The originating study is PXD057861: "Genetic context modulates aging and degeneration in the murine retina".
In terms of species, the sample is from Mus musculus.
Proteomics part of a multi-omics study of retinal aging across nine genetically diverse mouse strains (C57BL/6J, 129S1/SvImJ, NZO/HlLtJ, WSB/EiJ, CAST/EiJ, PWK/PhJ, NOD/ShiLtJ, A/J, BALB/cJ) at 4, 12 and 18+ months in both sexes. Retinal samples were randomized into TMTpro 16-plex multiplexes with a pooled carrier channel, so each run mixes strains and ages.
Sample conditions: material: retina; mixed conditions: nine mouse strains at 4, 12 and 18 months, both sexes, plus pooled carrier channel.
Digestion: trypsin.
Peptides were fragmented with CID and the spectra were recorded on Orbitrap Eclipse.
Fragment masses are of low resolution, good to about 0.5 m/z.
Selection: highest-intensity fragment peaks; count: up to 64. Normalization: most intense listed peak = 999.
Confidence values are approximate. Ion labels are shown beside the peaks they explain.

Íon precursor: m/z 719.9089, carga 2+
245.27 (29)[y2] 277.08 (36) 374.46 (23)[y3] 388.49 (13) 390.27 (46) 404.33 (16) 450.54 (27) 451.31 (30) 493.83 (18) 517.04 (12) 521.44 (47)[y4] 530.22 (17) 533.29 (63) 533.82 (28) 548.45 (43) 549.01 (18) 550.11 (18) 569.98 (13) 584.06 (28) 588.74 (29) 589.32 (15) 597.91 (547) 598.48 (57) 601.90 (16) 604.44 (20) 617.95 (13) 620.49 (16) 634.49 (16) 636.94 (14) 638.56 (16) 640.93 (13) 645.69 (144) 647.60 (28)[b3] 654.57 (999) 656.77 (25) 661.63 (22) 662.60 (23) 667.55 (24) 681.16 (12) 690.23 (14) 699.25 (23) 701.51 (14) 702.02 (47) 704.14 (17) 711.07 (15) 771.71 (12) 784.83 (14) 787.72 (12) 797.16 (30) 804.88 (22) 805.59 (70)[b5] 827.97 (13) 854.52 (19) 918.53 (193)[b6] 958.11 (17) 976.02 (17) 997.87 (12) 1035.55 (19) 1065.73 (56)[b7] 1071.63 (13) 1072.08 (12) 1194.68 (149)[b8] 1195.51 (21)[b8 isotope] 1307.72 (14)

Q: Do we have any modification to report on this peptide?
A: Modified: yes (a TMTpro tag on the N-terminus).

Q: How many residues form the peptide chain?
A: 10 amino acid residues.

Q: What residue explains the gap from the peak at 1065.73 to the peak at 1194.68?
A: They sit 128.95 apart, and that matches glutamate (E) (residue mass 129.04).

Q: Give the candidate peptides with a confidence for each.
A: (+304.21)-VDQGTLFELI, 0.99

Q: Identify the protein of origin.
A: S-phase kinase-associated protein 1 (Skp1, Q9WTX5), residues 95 to 104.